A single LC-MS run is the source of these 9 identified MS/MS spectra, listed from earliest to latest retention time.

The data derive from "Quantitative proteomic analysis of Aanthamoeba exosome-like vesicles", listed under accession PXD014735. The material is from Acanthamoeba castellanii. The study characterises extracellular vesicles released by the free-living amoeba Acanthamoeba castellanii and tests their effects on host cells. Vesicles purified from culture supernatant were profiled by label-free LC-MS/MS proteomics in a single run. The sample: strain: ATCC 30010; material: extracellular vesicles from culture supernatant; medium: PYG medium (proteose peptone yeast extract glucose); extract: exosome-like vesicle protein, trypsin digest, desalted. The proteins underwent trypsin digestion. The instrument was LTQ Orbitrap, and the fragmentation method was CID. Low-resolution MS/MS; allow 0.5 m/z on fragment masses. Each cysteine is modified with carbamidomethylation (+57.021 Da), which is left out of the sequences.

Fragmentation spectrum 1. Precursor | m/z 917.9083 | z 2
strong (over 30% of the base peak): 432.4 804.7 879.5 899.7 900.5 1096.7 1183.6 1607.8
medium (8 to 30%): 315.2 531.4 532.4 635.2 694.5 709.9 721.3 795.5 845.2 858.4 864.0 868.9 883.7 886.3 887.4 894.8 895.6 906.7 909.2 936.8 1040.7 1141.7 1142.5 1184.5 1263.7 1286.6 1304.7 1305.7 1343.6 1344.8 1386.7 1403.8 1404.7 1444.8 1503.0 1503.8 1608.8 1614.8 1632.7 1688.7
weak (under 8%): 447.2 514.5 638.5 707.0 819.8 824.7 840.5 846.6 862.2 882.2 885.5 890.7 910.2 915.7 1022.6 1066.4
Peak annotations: y4 at 432.4, y5 at 531.4, y6 at 694.5, y8 at 879.5, y10 at 1096.7, y11 at 1183.6, y12 at 1343.6, y13 at 1444.8, y14 at 1607.8, y14++ at 804.7, b11 at 1304.7, b12 at 1403.8, b15 at 1688.7, y3-H2O at 315.2, y5-NH3 at 514.5, y9-NH3 at 1022.6, y14-H2O++ at 795.5, b5-NH3 at 635.2, b6-H2O at 721.3, b11-H2O at 1286.6, b12-NH3 at 1386.7, b14-NH3 at 1614.8, prec-H2O++ at 909.2, y11 isotope at 1184.5, y12 isotope at 1344.8, y14 isotope at 1608.8
Interpretation: VQYTCSGCGQYVVEGK (confidence 0.99)
Modified residues: only the fixed ones
Molecular formula: C77H119N21O27S2
Error: -0.3 ppm
Backbone bonds with an ion: 10 of 15
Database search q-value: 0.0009
Order not shown by the fragments: V1-Q2, G7-C8, G9-Q10, V13-G15

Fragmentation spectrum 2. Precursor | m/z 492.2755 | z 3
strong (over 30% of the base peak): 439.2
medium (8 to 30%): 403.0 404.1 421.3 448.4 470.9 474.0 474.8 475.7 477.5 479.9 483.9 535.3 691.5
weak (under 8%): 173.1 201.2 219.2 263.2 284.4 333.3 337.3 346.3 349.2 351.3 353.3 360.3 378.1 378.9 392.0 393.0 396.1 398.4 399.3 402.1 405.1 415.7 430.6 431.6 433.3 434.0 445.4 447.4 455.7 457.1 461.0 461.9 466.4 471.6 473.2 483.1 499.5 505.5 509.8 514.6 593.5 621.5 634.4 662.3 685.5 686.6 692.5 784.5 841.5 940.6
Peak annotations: y3 at 349.2, y4 at 448.4, y5 at 535.3, y6 at 634.4, y7 at 691.5, y7++ at 346.3, y9++ at 445.4, y10++ at 509.8, b6 at 685.5, b7 at 784.5, b8 at 841.5, b8++ at 421.3, b9 at 940.6, b9++ at 470.9, b12++ at 621.5, b4-H2O at 439.2, y7 isotope at 692.5
Interpretation: KINTEVVGVSVDSK (confidence 0.99)
Modified residues: none
Molecular formula: C63H111N17O23
Error: +0.5 ppm
Backbone bonds with an ion: 9 of 13
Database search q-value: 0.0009
Order not shown by the fragments: K1-T4, S13-K14

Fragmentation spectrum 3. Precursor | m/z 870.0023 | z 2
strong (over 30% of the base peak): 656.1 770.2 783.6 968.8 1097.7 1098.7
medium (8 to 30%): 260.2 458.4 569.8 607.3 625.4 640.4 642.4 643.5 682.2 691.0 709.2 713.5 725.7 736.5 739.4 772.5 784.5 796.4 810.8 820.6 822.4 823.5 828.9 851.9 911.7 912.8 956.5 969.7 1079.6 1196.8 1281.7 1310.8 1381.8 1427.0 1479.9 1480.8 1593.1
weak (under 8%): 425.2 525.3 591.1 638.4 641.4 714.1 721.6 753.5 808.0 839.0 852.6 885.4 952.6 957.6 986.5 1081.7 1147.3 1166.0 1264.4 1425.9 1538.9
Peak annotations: y2 at 260.2, y4 at 458.4, y7 at 783.6, y8 at 911.7, y9 at 968.8, y10 at 1097.7, y11 at 1196.8, y12 at 1310.8, y12++ at 656.1, y13 at 1425.9, y13++ at 713.5, y14 at 1538.9, y14++ at 770.2, b6 at 642.4, b9 at 956.5, b12 at 1281.7, b13++ at 691.0, b14 at 1479.9, b15 at 1593.1, y10-H2O at 1079.6, b5-H2O at 525.3, b6-NH3 at 625.4, b7-H2O at 753.5, y7 isotope at 784.5, y9 isotope at 969.7, y10 isotope at 1098.7, b14 isotope at 1480.8
Interpretation: TVIDNVEGKPVEVVLK (confidence 0.99)
Modified residues: none
Molecular formula: C78H135N19O25
Error: +1.4 ppm
Backbone bonds with an ion: 12 of 15
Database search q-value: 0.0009
Order not shown by the fragments: T1-V2, P10-E12

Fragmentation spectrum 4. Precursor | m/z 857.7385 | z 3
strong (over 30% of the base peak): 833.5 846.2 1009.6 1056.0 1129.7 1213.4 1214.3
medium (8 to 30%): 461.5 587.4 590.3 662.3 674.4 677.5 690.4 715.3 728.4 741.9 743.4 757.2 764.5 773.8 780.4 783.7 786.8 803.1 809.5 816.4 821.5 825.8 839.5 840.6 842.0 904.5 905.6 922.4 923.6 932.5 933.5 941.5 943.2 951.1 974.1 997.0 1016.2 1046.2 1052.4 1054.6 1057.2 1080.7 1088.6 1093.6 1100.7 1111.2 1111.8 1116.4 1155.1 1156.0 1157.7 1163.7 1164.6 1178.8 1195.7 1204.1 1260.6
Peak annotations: y5 at 590.3, y6 at 677.5, y7 at 764.5, y9 at 922.4, y10 at 1009.6, y11 at 1080.7, y14++ at 728.4, y16++ at 842.0, y18++ at 941.5, y22++ at 1178.8, b6 at 690.4, b20++ at 1056.0, b22++ at 1163.7, b23++ at 1213.4
Interpretation: TNVLDFQANIQCSASASSSESQVK (confidence 0.90)
Modified residues: only the fixed ones
Molecular formula: C105H171N31O42S
Error: +0.7 ppm
Backbone bonds with an ion: 13 of 23
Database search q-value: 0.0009
Order not shown by the fragments: T1-N2, V3-F6, Q7-A8, N9-I10, Q11-S13, A16-S17, S21-Q22

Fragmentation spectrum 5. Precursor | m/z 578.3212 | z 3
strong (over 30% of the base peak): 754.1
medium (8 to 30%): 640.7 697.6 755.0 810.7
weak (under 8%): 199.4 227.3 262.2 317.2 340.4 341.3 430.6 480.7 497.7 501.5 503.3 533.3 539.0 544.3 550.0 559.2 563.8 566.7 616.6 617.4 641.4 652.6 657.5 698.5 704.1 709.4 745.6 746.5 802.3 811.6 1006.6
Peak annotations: y5 at 501.5, y6 at 616.6, y7 at 745.6, y11++ at 640.7, y12++ at 697.6, y13++ at 754.1, y13+++ at 503.3, y14++ at 810.7, b2 at 227.3, a2 at 199.4
Interpretation: LLLNYNKEEDALLGK (confidence 0.99)
Modified residues: none
Molecular formula: C78H129N19O25
Error: +0.6 ppm
Backbone bonds with an ion: 7 of 14
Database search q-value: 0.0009
Order not shown by the fragments: Y5-E8, A11-K15

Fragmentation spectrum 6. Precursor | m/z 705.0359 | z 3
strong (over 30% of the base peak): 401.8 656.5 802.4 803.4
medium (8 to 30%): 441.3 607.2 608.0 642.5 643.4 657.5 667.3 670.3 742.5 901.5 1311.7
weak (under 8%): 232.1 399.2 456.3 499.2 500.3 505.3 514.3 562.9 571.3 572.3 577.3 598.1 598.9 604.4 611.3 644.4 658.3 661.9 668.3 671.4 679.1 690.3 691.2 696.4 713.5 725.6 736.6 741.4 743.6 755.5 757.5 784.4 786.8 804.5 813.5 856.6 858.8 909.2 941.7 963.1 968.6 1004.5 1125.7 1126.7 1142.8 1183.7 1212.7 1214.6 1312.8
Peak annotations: y2 at 232.1, y5 at 505.3, y6 at 604.4, y8 at 802.4, y8++ at 401.8, y9 at 901.5, y15++ at 736.6, b5 at 642.5, b10++ at 571.3, b11 at 1212.7, b11++ at 607.2, b12 at 1311.7, b12++ at 656.5, b14++ at 755.5, y8-H2O at 784.4, b5 isotope at 643.4, y8 isotope at 803.4, b12 isotope at 1312.8
Interpretation: WKLDVPSDVTAVPTVSADGR (confidence 0.90)
Modified residues: none
Molecular formula: C93H149N25O31
Error: +0.3 ppm
Backbone bonds with an ion: 7 of 19
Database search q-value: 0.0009
Order not shown by the fragments: W1-V5, P6-T10, P13-T14, S16-D18, G19-R20

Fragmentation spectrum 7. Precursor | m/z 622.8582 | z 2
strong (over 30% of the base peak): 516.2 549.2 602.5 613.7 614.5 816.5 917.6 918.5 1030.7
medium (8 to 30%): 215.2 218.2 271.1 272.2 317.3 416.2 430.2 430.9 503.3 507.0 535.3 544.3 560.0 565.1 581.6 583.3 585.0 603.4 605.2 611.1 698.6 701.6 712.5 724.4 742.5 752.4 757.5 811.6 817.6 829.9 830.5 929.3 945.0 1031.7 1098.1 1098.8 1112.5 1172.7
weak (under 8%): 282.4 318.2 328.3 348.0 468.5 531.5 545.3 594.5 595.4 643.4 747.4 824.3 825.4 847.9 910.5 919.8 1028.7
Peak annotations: y2 at 218.2, y3 at 317.3, y4 at 416.2, y5 at 503.3, y6 at 602.5, y7 at 701.6, y8 at 816.5, y9 at 917.6, y10 at 1030.7, y10++ at 516.2, b2 at 215.2, b3 at 328.3, b5 at 544.3, b6 at 643.4, b7 at 742.5, b11 at 1098.8, b7-H2O at 724.4, b9-H2O at 910.5, prec-H2O++ at 613.7, y6 isotope at 603.4, y8 isotope at 817.6, y10 isotope at 1031.7
Interpretation: VDLTDVVSVVAK (confidence 0.99)
Modified residues: none
Molecular formula: C55H97N13O19
Error: -0.4 ppm
Backbone bonds with an ion: 10 of 11
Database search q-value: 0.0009
Order not shown by the fragments: V1-D2

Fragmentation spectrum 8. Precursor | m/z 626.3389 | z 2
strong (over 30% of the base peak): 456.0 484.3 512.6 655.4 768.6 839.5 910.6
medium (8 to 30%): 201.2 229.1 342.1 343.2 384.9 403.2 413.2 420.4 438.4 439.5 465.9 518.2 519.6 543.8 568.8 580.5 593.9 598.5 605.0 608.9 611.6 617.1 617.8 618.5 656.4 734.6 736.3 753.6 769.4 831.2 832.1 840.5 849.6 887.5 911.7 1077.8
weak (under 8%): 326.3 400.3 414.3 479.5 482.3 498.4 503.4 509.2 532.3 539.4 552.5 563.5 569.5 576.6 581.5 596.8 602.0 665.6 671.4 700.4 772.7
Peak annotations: y3 at 403.2, y4 at 518.2, y5 at 655.4, y6 at 768.6, y6++ at 384.9, y7 at 839.5, y7++ at 420.4, y8 at 910.6, y8++ at 456.0, y9++ at 512.6, y10++ at 568.8, b2 at 229.1, b3 at 342.1, b4 at 413.2, b5 at 484.3, b7 at 734.6, b8 at 849.6, b10 at 1077.8, b10++ at 539.4, y9-H2O++ at 503.4, a2 at 201.2, y5 isotope at 656.4, y6 isotope at 769.4, y7 isotope at 840.5, y8 isotope at 911.7
Interpretation: DLLAALHDLDR (confidence 0.99)
Modified residues: none
Molecular formula: C54H90N16O18
Error: +1.1 ppm
Backbone bonds with an ion: 9 of 10
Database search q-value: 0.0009
Order not shown by the fragments: L9-D10

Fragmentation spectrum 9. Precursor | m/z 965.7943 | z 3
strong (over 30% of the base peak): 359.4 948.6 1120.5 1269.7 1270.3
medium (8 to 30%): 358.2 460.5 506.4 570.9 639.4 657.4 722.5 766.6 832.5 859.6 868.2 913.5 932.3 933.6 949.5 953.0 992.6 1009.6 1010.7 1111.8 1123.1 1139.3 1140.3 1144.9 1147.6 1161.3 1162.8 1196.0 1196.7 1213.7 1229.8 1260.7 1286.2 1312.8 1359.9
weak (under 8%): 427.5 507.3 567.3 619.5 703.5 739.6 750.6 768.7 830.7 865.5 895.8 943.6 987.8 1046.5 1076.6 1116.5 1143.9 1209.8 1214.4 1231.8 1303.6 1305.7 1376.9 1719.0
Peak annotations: y3 at 359.4, y4 at 506.4, y5 at 619.5, y6 at 766.6, y7 at 895.8, y8 at 1009.6, y16++ at 868.2, y20++ at 1120.5, b3 at 358.2, b6 at 657.4, b21++ at 1139.3, b22++ at 1196.0, b24++ at 1312.8, b6-H2O at 639.4, y17++ or b8 at 932.3, y8 isotope at 1010.7
Interpretation: DLELSVCDTQPACVGGALNEFIFSPR (confidence 0.90)
Modified residues: only the fixed ones
Molecular formula: C125H195N33O42S2
Error: +1.1 ppm
Backbone bonds with an ion: 10 of 25
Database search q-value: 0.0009
Order not shown by the fragments: D1-E3, L4-V6, C7-Q10, P11-L18, P25-R26